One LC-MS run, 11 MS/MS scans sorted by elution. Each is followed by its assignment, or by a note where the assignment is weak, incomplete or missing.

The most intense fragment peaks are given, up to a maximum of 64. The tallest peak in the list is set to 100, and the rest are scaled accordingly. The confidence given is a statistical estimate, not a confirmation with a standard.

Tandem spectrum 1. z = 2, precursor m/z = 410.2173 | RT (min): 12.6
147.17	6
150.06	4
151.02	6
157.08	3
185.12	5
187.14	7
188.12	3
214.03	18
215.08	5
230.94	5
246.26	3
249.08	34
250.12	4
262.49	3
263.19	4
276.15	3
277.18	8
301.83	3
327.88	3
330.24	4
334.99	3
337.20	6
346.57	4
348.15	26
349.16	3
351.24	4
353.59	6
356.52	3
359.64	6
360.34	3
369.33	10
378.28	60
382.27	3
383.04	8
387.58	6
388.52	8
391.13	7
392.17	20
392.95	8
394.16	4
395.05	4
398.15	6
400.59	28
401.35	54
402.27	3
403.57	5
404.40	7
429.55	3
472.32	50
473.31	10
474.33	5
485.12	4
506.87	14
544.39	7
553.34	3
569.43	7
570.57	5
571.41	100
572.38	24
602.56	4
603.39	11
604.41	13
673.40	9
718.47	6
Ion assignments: y(1) at 147.17, b(2) at 249.08, y(2) at 276.15, y(5)-H2O^2 at 277.18, b(3)-H2O at 330.24, b(3) at 348.15, parent-H2O^2 at 401.35, y(4) at 472.32, y(4) M+1 at 473.31, b(5) at 544.39, y(5)-H2O at 553.34, y(5) at 571.41, y(5) M+1 at 572.38, b(6) at 673.40, y(6) at 718.47
Likeliest peptide: TM[+15.9949]VPVEK, probability 0.80

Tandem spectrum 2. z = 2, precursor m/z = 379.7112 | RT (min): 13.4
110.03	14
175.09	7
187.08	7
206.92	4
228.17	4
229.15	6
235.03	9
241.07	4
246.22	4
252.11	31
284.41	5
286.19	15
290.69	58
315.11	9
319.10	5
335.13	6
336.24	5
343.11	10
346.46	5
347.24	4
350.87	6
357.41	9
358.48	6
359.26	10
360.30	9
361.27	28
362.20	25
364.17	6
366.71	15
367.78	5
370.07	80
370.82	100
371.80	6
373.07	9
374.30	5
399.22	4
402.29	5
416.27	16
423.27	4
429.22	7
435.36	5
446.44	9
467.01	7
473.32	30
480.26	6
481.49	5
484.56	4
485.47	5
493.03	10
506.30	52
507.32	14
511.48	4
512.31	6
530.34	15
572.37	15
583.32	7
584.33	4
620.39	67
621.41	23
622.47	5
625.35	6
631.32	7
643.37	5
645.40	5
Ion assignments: y(1) at 175.09, b(2) at 187.08, b(3) at 286.19, b(4) at 357.41, parent-H2O^2 at 370.82, y(3) at 402.29, y(4) at 473.32, y(5) at 572.37, y(6) at 643.37
Likeliest peptide: DAVAQVR, probability 0.65 / DLGLNAR, probability 0.10

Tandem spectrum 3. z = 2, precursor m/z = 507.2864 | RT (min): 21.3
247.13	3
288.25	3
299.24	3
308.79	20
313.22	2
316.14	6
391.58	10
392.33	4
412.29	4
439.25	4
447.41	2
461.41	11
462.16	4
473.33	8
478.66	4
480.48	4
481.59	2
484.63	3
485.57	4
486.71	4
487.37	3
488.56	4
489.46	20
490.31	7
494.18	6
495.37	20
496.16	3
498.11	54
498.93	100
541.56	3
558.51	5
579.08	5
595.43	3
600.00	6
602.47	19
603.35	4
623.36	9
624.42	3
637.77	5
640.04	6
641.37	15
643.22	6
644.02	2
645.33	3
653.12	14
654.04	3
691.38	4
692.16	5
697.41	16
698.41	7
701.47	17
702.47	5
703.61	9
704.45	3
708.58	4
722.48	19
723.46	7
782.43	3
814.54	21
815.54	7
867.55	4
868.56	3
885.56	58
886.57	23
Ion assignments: y(3) at 439.25, parent-H2O^2 at 498.11, y(5) at 623.36, y(5) M+1 at 624.42, y(6) at 722.48, y(6) M+1 at 723.46, y(7) at 885.56, y(7) M+1 at 886.57
Likeliest peptide: KYVALYEK, probability 0.60

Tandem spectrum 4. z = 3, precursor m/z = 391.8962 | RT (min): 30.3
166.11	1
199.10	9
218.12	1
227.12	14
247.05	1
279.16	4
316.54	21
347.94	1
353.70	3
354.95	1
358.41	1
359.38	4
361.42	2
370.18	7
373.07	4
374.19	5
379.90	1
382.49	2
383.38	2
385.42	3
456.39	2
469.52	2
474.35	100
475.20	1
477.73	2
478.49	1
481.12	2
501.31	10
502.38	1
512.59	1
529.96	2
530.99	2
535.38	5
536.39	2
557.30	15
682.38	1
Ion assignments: nothing assigned
Likeliest peptide: unassigned

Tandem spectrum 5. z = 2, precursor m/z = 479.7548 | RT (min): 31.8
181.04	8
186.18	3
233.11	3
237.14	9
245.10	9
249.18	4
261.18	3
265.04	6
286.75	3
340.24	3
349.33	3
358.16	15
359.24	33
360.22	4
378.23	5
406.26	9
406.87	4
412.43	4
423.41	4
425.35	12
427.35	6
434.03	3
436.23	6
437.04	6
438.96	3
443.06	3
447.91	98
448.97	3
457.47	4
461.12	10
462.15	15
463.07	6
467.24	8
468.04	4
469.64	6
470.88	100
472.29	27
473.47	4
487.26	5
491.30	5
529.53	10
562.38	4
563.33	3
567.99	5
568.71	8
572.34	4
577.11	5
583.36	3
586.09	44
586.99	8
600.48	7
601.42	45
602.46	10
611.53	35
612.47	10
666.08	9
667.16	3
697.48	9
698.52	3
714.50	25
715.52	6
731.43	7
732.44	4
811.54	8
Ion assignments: b(2) at 245.10, b(3)-H2O at 340.24, b(3) at 358.16, y(3) at 359.24, y(3) M+1 at 360.22, y(7)^2 at 406.26, parent-H2O^2 at 470.88, y(4) at 472.29, y(4) M+1 at 473.47, b(4) at 487.26, a(5) at 572.34, b(5) at 600.48, y(5) at 601.42, y(5) M+1 at 602.46, b(6) or y(6)-NH3 at 697.48, y(6) at 714.50, y(6) M+1 at 715.52, y(7) at 811.54
Likeliest peptide: M[+15.9949]PLELPRS, probability 0.90
PTMs: oxidation on M1 | Mass error: -0.3 ppm | Cleavages seen: 5 of 7 | Stretches of unproven order: P6-S8

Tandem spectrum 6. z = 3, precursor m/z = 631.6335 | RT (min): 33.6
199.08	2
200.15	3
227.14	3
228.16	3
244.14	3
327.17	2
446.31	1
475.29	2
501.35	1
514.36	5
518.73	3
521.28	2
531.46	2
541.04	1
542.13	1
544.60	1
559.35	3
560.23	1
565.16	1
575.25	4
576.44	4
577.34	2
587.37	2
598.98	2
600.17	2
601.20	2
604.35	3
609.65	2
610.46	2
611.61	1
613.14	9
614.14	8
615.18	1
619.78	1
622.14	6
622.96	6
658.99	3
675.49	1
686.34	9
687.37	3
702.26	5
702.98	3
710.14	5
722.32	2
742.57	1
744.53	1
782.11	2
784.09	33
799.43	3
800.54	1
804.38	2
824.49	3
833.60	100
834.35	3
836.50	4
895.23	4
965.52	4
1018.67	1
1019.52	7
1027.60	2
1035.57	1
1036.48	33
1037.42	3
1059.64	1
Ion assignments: a(2) at 200.15, b(2) at 228.16, b(3) at 327.17, y(5) at 475.29, b(5)-H2O at 559.35, b(5)-H2O M+1 at 560.23, y(6) at 604.35, y(13)^2 at 658.99, y(14)^2 at 702.26, y(15)^2 at 784.09, y(8) at 804.38, y(16)^2 at 833.60
Likeliest peptide: NIVYSGNHGFEAEGSGVR, probability 0.98
PTMs: none | Mass error: -1.4 ppm | Cleavages seen: 7 of 17 | Stretches of unproven order: N1-I2, G6-F10, E11-A12, G14-R18

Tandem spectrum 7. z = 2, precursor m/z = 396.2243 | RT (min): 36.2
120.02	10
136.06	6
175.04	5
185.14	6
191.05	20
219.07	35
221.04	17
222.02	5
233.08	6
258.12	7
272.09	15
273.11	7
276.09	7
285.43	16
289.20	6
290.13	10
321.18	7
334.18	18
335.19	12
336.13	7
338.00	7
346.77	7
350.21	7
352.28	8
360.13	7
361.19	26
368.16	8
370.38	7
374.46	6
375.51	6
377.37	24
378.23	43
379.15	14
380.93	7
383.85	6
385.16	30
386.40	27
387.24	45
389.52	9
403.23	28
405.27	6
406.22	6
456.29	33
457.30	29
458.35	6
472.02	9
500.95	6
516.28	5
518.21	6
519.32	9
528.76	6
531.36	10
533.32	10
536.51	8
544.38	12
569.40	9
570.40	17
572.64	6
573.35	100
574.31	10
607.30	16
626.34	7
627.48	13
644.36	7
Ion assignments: y(1) at 175.04, a(2) at 191.05, b(2) at 219.07, b(3)-H2O at 258.12, y(2)-H2O at 272.09, b(3) at 276.09, y(2) at 290.13, parent-H2O^2 at 387.24, y(3) at 403.23, y(4) at 516.28, y(5) at 573.35, y(5) M+1 at 574.31, y(6)-H2O at 626.34, y(6) at 644.36
Likeliest peptide: FAGLIDR, probability 0.95
PTMs: none | Mass error: +0.4 ppm | Cleavages seen: 6 of 6 | Stretches of unproven order: none

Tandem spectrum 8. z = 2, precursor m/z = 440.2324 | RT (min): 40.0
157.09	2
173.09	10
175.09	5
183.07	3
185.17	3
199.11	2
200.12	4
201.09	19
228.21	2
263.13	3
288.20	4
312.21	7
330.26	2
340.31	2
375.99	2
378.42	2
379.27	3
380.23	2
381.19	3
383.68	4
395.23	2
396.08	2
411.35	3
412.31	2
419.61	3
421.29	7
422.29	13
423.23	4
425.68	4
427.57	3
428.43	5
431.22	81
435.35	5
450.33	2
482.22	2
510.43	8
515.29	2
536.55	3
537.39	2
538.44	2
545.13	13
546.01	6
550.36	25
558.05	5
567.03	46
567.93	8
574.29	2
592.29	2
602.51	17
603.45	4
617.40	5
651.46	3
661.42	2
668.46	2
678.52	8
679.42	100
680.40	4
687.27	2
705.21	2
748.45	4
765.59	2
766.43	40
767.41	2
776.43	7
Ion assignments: a(2) at 173.09, y(1) at 175.09, b(2)-H2O at 183.07, b(2) at 201.09, y(2) at 288.20, b(3)-H2O at 312.21, b(3) at 330.26, parent-H2O^2 at 431.22, y(3) at 435.35, y(4) at 550.36, b(5)-H2O at 574.29, b(5) at 592.29, y(5)-H2O at 661.42, y(5) at 679.42, y(5) M+1 at 680.40, y(6)-H2O at 748.45, y(6) at 766.43, y(6) M+1 at 767.41
Likeliest peptide: LSEDFLR, probability 0.95
PTMs: none | Mass error: +0.5 ppm | Cleavages seen: 6 of 6 | Stretches of unproven order: none

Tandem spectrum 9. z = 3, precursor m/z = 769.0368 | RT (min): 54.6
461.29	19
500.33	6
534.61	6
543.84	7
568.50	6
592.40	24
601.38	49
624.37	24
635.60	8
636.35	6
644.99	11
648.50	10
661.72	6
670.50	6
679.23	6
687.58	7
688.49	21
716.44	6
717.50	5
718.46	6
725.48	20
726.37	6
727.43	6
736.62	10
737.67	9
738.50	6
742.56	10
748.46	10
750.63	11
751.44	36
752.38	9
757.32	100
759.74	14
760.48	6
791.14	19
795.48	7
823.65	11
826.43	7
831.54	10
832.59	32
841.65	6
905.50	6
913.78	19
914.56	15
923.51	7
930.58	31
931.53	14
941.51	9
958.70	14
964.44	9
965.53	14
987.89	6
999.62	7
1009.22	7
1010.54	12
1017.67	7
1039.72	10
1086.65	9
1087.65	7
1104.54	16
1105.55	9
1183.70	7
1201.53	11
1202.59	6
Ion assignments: nothing assigned
Likeliest peptide: unknown

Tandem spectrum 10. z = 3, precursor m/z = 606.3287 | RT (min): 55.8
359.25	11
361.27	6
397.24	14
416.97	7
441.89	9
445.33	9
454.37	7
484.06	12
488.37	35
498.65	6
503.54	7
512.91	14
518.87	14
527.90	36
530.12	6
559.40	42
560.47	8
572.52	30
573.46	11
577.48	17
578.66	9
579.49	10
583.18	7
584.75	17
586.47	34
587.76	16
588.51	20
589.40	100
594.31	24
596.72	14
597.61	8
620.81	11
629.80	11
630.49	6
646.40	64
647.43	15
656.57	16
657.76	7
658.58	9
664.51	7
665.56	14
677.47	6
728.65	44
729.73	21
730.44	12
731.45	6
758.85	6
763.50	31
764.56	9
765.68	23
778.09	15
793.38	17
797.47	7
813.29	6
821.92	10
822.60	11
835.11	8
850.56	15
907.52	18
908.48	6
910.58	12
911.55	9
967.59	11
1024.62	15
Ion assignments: y(6)^2 or b(7)-H2O^2 at 397.24, y(7)^2 at 454.37, b(9)^2 at 512.91, y(4) at 559.40, y(4) M+1 at 560.47, b(10)-H2O^2 at 572.52, y(9)^2 at 577.48, b(5)-H2O at 589.40, b(11)^2 at 629.80, b(6)-H2O at 646.40, b(6)-H2O M+1 at 647.43, y(5) at 656.57, y(5) M+1 at 657.76, b(6) at 664.51, b(13)^2 at 765.68, y(6) or b(7)-H2O at 793.38, b(14)^2 at 821.92, y(7) at 907.52, y(7) M+1 at 908.48, b(8) at 910.58, b(8) M+1 at 911.55, b(9) at 1024.62
Likeliest peptide: GWLLHGFVNHPDRLR, probability 0.80

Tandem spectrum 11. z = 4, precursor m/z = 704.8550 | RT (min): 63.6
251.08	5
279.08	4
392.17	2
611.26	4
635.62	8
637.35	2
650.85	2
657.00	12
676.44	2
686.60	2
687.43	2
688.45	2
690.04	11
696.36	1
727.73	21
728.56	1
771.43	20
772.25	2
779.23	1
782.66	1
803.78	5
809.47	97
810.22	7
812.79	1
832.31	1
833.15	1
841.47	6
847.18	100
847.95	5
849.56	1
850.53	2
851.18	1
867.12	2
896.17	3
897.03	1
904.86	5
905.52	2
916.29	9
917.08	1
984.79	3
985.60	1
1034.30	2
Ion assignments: a(2) at 251.08, b(2) at 279.08, y(16)^3 at 611.26, b(5) at 637.35, y(17)^3 at 657.00, y(5)-H2O at 687.43, y(18)^3 at 690.04, y(19)^3 at 727.73, y(20)^3 at 771.43, y(21)^3 at 809.47, y(22)^3 at 847.18, y(16)^2 at 916.29, y(17)^2 at 984.79, y(18)^2 at 1034.30
Likeliest peptide: DYINMIVHPAVTDEGTLIENRYPR, probability 0.90
PTMs: none | Mass error: -1.9 ppm | Cleavages seen: 7 of 23 | Stretches of unproven order: D1-Y2, P9-R24

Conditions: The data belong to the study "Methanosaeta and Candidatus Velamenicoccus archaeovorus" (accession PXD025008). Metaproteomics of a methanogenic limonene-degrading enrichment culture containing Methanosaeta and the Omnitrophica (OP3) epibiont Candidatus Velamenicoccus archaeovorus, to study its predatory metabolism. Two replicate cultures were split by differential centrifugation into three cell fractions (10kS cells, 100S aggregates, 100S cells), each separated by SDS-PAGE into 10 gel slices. Sample details: run type: fraction series; organism: Methanosaeta and Candidatus Velamenicoccus archaeovorus (enrichment culture); material: cells; medium: methanogenic medium with limonene as carbon source; extract: 10 000 S pellet (10kS cells); fraction: gel slice 01. Cleaved with trypsin. Acquired on LTQ Orbitrap Velos with CID. Low-resolution MS/MS; allow 0.5 m/z on fragment masses.